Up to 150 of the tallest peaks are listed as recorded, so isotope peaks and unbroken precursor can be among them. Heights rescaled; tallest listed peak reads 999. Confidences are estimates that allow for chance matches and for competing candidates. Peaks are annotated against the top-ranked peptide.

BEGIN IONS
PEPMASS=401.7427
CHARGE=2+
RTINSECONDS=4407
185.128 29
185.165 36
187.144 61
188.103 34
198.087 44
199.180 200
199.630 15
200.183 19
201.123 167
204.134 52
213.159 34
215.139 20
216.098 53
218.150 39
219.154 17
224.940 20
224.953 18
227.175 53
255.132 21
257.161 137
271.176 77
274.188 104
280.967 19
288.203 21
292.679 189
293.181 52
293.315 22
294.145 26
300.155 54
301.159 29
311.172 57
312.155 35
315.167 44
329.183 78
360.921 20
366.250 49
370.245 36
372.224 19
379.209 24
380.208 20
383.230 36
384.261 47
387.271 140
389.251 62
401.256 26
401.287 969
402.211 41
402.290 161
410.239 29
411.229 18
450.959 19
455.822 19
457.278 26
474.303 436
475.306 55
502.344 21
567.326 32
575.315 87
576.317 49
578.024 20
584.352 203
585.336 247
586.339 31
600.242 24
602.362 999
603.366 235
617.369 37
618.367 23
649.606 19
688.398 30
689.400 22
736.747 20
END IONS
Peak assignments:
274.19  y2 +VR
387.27  y3 +L
474.30  y4 +S
602.36  y5 +Q
201.12  b2 +SI
329.18  b3 +Q
257.16  y2-NH3
370.25  y3-NH3
457.28  y4-NH3
584.35  y5-H2O
585.34  y5-NH3
292.68  y5-H2O^2+
311.17  b3-H2O
312.16  b3-NH3
185.17  internal-LV-CO
188.10  internal-QS-CO
198.09  internal-QS-H2O
213.16  internal-LV
216.10  internal-QS
293.18  y5-H2O^2+ M+1
475.31  y4 M+1
586.34  y5-NH3 M+1
603.37  y5 M+1
Top candidate: SIQSLVR
Confidence: very high
Modifications: none
Elemental formula: C34H63N11O11
Calculated monoisotopic mass: 801.4709 Da
Precursor error: -0.0 ppm
Intensity explained: 55%
Cleavages seen: 4 of 6
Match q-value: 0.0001
Organism: Chlorobaculum tepidum
Precursor neutral mass: 801.471 Da
Order not shown by the fragments: S1-I2, V6-R7

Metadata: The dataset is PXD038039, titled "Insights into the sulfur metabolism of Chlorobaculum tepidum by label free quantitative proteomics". The material is from Chlorobaculum tepidum TLS. Sample details: material: whole cell lysate; time: 40 hours post incubation. Cleavage enzyme: trypsin. The fragmentation method was HCD.